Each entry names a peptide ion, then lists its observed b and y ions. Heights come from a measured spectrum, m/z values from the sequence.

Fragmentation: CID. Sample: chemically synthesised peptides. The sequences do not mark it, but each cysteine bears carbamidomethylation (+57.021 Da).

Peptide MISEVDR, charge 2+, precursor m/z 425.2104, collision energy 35
175.119 (Intensität 20) "y_1"
245.132 (Intensität 260) "b_2"
290.146 (Intensität 10) "y_2"
332.164 (Intensität 20) "b_3"
359.690 (Intensität 30) "y_6++"
389.214 (Intensität 50) "y_3"
518.257 (Intensität 40) "y_4"
605.289 (Intensität 1000) "y_5"
718.373 (Intensität 80) "y_6"

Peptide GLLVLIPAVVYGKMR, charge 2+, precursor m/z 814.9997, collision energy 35
284.197 (Intensität 50) "b_3"
383.265 (Intensität 80) "b_4"
491.276 (Intensität 10) "y_4"
496.349 (Intensität 210) "b_5"
510.787 (Intensität 60) "y_9++"
567.329 (Intensität 30) "y_10++"
609.433 (Intensität 140) "b_6"
623.871 (Intensität 50) "y_11++"
654.339 (Intensität 20) "y_5"
673.405 (Intensität 60) "y_12++"
729.947 (Intensität 40) "y_13++"
753.408 (Intensität 30) "y_6"
852.476 (Intensität 20) "y_7"
923.513 (Intensität 20) "y_8"
1020.566 (Intensität 1000) "y_9"
1133.650 (Intensität 180) "y_10"
1246.734 (Intensität 100) "y_11"
1345.802 (Intensität 10) "y_12"

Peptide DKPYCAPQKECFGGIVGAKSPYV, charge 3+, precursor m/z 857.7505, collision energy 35
281.150 (Intensität 40) "y_2"
378.202 (Intensität 160) "y_3"
465.234 (Intensität 140) "y_4"
504.245 (Intensität 30) "b_4"
593.329 (Intensität 100) "y_5"
609.285 (Intensität 40) "b_10++"
664.276 (Intensität 140) "b_5"
677.845 (Intensität 10) "y_13++"
689.300 (Intensität 70) "b_11++"
721.388 (Intensität 540) "y_7"
735.313 (Intensität 220) "b_6"
742.366 (Intensität 30) "y_14++"
762.834 (Intensität 70) "b_12++"
791.345 (Intensität 110) "b_13++"
806.414 (Intensität 50) "y_15++"
819.856 (Intensität 700) "b_14++"
820.456 (Intensität 1000) "y_8"
832.366 (Intensität 20) "b_7"
870.443 (Intensität 20) "y_16++"
876.398 (Intensität 580) "b_15++"
918.969 (Intensität 150) "y_17++"
925.932 (Intensität 740) "b_16++"
933.540 (Intensität 110) "y_9"
954.443 (Intensität 290) "b_17++"
960.424 (Intensität 90) "b_8"
989.961 (Intensität 100) "b_18++"
990.562 (Intensität 450) "y_10"
1034.503 (Intensität 150) "y_19++"
1047.583 (Intensität 160) "y_11"
1054.009 (Intensität 400) "b_19++"
1088.519 (Intensität 150) "b_9"
1097.525 (Intensität 480) "b_20++"
1116.035 (Intensität 160) "y_20++"
1164.561 (Intensität 40) "y_21++"
1194.652 (Intensität 60) "y_12"
1217.562 (Intensität 30) "b_10"
1227.583 (Intensität 110) "b_22++"
1228.609 (Intensität 130) "y_22++"
1354.682 (Intensität 30) "y_13"
1377.593 (Intensität 10) "b_11"
1483.725 (Intensität 20) "y_14"

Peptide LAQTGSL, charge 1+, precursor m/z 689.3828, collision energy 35
219.134 (Intensität 33) "y_2"
313.187 (Intensität 278) "b_3"
377.203 (Intensität 189) "y_4"
414.235 (Intensität 344) "b_4"
471.256 (Intensität 611) "b_5"
505.262 (Intensität 722) "y_5"
558.288 (Intensität 1000) "b_6"
576.299 (Intensität 100) "y_6"

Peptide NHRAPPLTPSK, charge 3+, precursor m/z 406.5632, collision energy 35
147.113 (Intensität 88) "y_1"
204.609 (Intensität 206) "b_3++"
216.626 (Intensität 59) "y_4++"
234.145 (Intensität 59) "y_2"
240.127 (Intensität 265) "b_4++"
252.109 (Intensität 147) "b_2"
288.654 (Intensität 618) "b_5++"
321.695 (Intensität 88) "y_6++"
331.198 (Intensität 323) "y_3"
337.180 (Intensität 235) "b_6++"
370.221 (Intensität 1000) "y_7++"
393.722 (Intensität 412) "b_7++"
432.245 (Intensität 323) "y_4"
444.246 (Intensität 471) "b_8++"
479.247 (Intensität 676) "b_4"
483.790 (Intensität 500) "y_9++"
492.772 (Intensität 88) "b_9++"
536.288 (Intensität 441) "b_10++"
545.329 (Intensität 323) "y_5"
552.320 (Intensität 235) "y_10++"
642.382 (Intensität 647) "y_6"
739.435 (Intensität 118) "y_7"
786.437 (Intensität 59) "b_7"
887.485 (Intensität 59) "b_8"

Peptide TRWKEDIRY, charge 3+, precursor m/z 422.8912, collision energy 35
129.582 (Intensität 79) "b_2++"
169.595 (Intensität 16) "y_2++"
182.081 (Intensität 111) "y_1"
258.156 (Intensität 254) "b_2"
286.669 (Intensität 95) "b_4++"
338.182 (Intensität 302) "y_2"
348.172 (Intensität 63) "y_5++"
351.190 (Intensität 476) "b_5++"
408.704 (Intensität 1000) "b_6++"
412.219 (Intensität 32) "y_6++"
444.235 (Intensität 190) "b_3"
451.266 (Intensität 778) "y_3"
505.259 (Intensität 95) "y_7++"
543.296 (Intensität 32) "b_8++"
566.293 (Intensität 540) "y_4"
572.330 (Intensität 333) "b_4"
583.309 (Intensität 32) "y_8++"
695.336 (Intensität 317) "y_5"
816.400 (Intensität 48) "b_6"

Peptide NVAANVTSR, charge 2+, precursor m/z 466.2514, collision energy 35
214.119 (Intensität 300) "b_2"
262.151 (Intensität 40) "y_2"
285.156 (Intensität 100) "b_3"
356.193 (Intensität 50) "b_4"
359.696 (Intensität 30) "y_7++"
363.199 (Intensität 80) "y_3"
409.230 (Intensität 30) "y_8++"
569.304 (Intensität 40) "b_6"
576.310 (Intensität 100) "y_5"
647.347 (Intensität 210) "y_6"
670.352 (Intensität 20) "b_7"
718.384 (Intensität 1000) "y_7"

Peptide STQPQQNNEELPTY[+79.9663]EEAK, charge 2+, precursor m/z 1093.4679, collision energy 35
476.235 (Intensität 30) "y_4"
670.315 (Intensität 30) "b_6"
719.265 (Intensität 20) "y_5"
820.312 (Intensität 10) "y_6"
822.843 (Intensität 20) "y_13++"
917.365 (Intensität 770) "y_7"
935.399 (Intensität 1000) "y_15++"
999.428 (Intensität 70) "y_16++"
1027.444 (Intensität 50) "b_9"
1030.449 (Intensität 190) "y_8"
1156.487 (Intensität 50) "b_10"
1159.492 (Intensität 30) "y_9"
1269.571 (Intensität 210) "b_11"
1288.534 (Intensität 20) "y_10"
1366.623 (Intensität 10) "b_12"
1402.577 (Intensität 60) "y_11"
1467.671 (Intensität 10) "b_13"
1516.620 (Intensität 90) "y_12"
1710.701 (Intensität 20) "b_14"
1869.790 (Intensität 20) "y_15"

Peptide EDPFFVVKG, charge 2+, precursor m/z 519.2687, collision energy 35
204.134 (Intensität 250) "y_2"
245.077 (Intensität 120) "b_2"
303.203 (Intensität 910) "y_3"
397.234 (Intensität 1000) "y_7++"
402.271 (Intensität 970) "y_4"
454.747 (Intensität 50) "y_8++"
481.753 (Intensität 90) "b_8++"
489.198 (Intensität 60) "b_4"
549.340 (Intensität 300) "y_5"
636.266 (Intensität 60) "b_5"
696.408 (Intensität 50) "y_6"
735.335 (Intensität 60) "b_6"
793.461 (Intensität 460) "y_7"
834.403 (Intensität 160) "b_7"

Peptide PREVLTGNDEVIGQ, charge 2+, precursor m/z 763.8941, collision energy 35
254.161 (Intensität 30) "b_2"
317.182 (Intensität 220) "y_3"
383.204 (Intensität 70) "b_3"
416.250 (Intensität 70) "y_4"
434.238 (Intensität 10) "b_8++"
482.272 (Intensität 190) "b_4"
491.751 (Intensität 120) "b_9++"
545.293 (Intensität 70) "y_5"
556.273 (Intensität 420) "b_10++"
595.356 (Intensität 500) "b_5"
605.807 (Intensität 730) "b_11++"
660.320 (Intensität 50) "y_6"
662.349 (Intensität 920) "b_12++"
690.859 (Intensität 550) "b_13++"
696.404 (Intensität 280) "b_6"
715.368 (Intensität 40) "y_13++"
753.425 (Intensität 30) "b_7"
774.363 (Intensität 10) "y_7"
831.384 (Intensität 110) "y_8"
867.468 (Intensität 130) "b_8"
932.432 (Intensität 230) "y_9"
982.495 (Intensität 290) "b_9"
1045.516 (Intensität 140) "y_10"
1111.538 (Intensität 270) "b_10"
1144.584 (Intensität 10) "y_11"
1210.606 (Intensität 1000) "b_11"
1273.627 (Intensität 20) "y_12"
1323.690 (Intensität 510) "b_12"
1380.712 (Intensität 410) "b_13"

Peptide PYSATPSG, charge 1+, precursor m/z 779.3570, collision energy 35
260.124 (Intensität 70) "y_3"
261.123 (Intensität 70) "b_2"
348.155 (Intensität 130) "b_3"
361.172 (Intensität 80) "y_4"
419.193 (Intensität 90) "b_4"
519.241 (Intensität 40) "y_6"
520.240 (Intensität 1000) "b_5"
617.293 (Intensität 40) "b_6"
682.304 (Intensität 10) "y_7"
704.325 (Intensität 40) "b_7"

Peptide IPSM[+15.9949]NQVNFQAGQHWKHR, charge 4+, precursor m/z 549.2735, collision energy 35
175.119 (Intensität 20) "y_1"
211.144 (Intensität 10) "b_2"
312.178 (Intensität 20) "y_2"
340.514 (Intensität 30) "y_8+++"
382.209 (Intensität 10) "y_5++"
383.200 (Intensität 30) "y_9+++"
432.223 (Intensität 210) "y_10+++"
440.273 (Intensität 20) "y_3"
445.212 (Intensität 30) "b_4"
446.238 (Intensität 40) "y_6++"
470.238 (Intensität 120) "y_11+++"
474.749 (Intensität 320) "y_7++"
503.260 (Intensität 70) "y_12+++"
510.268 (Intensität 850) "y_8++"
559.254 (Intensität 50) "b_5"
574.297 (Intensität 370) "y_9++"
628.305 (Intensität 10) "b_16+++"
632.973 (Intensität 20) "y_15+++"
647.831 (Intensität 290) "y_10++"
661.983 (Intensität 50) "y_16+++"
673.992 (Intensität 40) "b_17+++"
687.313 (Intensität 360) "b_6"
694.334 (Intensität 110) "y_17+++"
704.853 (Intensität 1000) "y_11++"
754.387 (Intensität 70) "y_12++"
786.381 (Intensität 150) "b_7"
900.424 (Intensität 160) "b_8"
1047.493 (Intensität 10) "b_9"

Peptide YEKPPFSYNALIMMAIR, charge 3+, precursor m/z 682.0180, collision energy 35
288.203 (Intensität 120) "y_2"
293.113 (Intensität 70) "b_2"
311.164 (Intensität 10) "y_5++"
359.240 (Intensität 160) "y_3"
367.706 (Intensität 50) "y_6++"
421.208 (Intensität 90) "b_3"
424.248 (Intensität 50) "y_7++"
425.211 (Intensität 20) "b_7++"
459.767 (Intensität 20) "y_8++"
490.281 (Intensität 430) "y_4"
506.742 (Intensität 40) "b_8++"
516.788 (Intensität 20) "y_9++"
518.261 (Intensität 20) "b_4"
563.764 (Intensität 70) "b_9++"
598.320 (Intensität 30) "y_10++"
599.282 (Intensität 210) "b_10++"
615.314 (Intensität 40) "b_5"
621.321 (Intensität 1000) "y_5"
641.836 (Intensität 160) "y_11++"
655.824 (Intensität 230) "b_11++"
712.366 (Intensität 220) "b_12++"
715.370 (Intensität 10) "y_12++"
734.405 (Intensität 950) "y_6"
762.382 (Intensität 40) "b_6"
763.897 (Intensität 20) "y_13++"
777.887 (Intensität 100) "b_13++"
812.423 (Intensität 140) "y_14++"
843.407 (Intensität 100) "b_14++"
847.489 (Intensität 430) "y_7"
849.414 (Intensität 90) "b_7"
876.470 (Intensität 220) "y_15++"
878.925 (Intensität 220) "b_15++"
918.526 (Intensität 110) "y_8"
935.468 (Intensität 190) "b_16++"
940.992 (Intensität 30) "y_16++"
1012.477 (Intensität 50) "b_8"
1032.569 (Intensität 40) "y_9"
1126.520 (Intensität 20) "b_9"
1197.557 (Intensität 50) "b_10"
1310.642 (Intensität 40) "b_11"

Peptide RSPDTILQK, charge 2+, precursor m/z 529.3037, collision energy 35
244.140 (Intensität 20) "b_2"
275.171 (Intensität 130) "y_2"
335.680 (Intensität 50) "b_6++"
341.193 (Intensität 20) "b_3"
388.255 (Intensität 240) "y_3"
392.222 (Intensität 80) "b_7++"
407.737 (Intensität 40) "y_7++"
451.253 (Intensität 10) "y_8++"
456.220 (Intensität 650) "b_4"
501.340 (Intensität 170) "y_4"
557.268 (Intensität 150) "b_5"
602.387 (Intensität 400) "y_5"
670.352 (Intensität 810) "b_6"
717.414 (Intensität 20) "y_6"
783.436 (Intensität 1000) "b_7"
814.467 (Intensität 60) "y_7"
901.499 (Intensität 70) "y_8"
911.495 (Intensität 570) "b_8"